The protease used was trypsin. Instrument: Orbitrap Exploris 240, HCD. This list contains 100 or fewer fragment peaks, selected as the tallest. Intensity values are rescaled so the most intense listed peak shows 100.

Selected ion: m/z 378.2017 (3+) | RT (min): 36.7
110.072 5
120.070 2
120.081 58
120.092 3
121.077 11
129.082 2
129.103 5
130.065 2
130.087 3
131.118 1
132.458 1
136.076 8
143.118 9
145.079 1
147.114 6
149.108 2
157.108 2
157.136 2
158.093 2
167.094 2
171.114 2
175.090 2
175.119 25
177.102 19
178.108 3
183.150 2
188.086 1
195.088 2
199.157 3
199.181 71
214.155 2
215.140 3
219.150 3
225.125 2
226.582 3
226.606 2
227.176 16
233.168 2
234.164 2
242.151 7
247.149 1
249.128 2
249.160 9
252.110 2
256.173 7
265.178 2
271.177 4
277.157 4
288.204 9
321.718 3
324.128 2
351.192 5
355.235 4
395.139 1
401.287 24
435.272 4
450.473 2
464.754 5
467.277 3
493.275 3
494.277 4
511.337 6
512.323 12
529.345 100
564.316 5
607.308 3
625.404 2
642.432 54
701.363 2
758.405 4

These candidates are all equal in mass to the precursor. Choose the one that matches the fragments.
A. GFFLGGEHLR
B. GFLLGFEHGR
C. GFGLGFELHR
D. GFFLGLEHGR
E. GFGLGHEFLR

E, namely GFGLGHEFLR.

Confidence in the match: 0.99
Identified fragments: imm(H) = 110.07, imm(F) = 120.08, y(1)-H2O = 157.11, y(1)-NH3 = 158.09, y(1) = 175.12, a(2) = 177.10, y(2)-NH3 = 271.18, y(2) = 288.20, y(5)++ = 351.19, y(3) = 435.27, y(8)++ = 464.75, y(4) = 564.32, y(6) = 758.41